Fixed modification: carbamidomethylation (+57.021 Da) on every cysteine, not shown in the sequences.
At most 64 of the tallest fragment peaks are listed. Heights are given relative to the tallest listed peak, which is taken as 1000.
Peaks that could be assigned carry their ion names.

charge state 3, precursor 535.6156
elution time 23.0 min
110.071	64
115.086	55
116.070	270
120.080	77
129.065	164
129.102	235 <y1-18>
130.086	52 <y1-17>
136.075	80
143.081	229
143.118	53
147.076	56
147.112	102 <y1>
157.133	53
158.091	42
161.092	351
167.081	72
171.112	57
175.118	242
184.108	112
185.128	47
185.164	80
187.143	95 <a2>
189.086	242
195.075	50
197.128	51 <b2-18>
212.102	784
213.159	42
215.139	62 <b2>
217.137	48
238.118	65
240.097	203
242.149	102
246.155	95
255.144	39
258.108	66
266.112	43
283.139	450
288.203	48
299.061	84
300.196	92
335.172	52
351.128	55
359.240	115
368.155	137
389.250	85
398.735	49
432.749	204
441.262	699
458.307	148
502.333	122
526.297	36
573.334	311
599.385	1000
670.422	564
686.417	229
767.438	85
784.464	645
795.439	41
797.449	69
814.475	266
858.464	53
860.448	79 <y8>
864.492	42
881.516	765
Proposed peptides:
1. ITLNM[+15.9949]GVGEAVNDKK (confidence 60%)
Observed mass: 1603.825 Da
Looks chimeric with: STPNAPLTIR (2+, m/z 535.30): 175.118: y1, 189.086: b2, 288.203: y2, 389.250: y3, 502.333: y4, 599.385: y5, 670.422: y6, 784.464: y7, 881.516: y8

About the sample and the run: The sample: organism: human gut metagenome; material: feces (ex vivo cultured gut microbiota). Protein digestion was performed with trypsin. Tandem mass spectra were obtained on Orbitrap Exploris 480 by means of HCD fragmentation.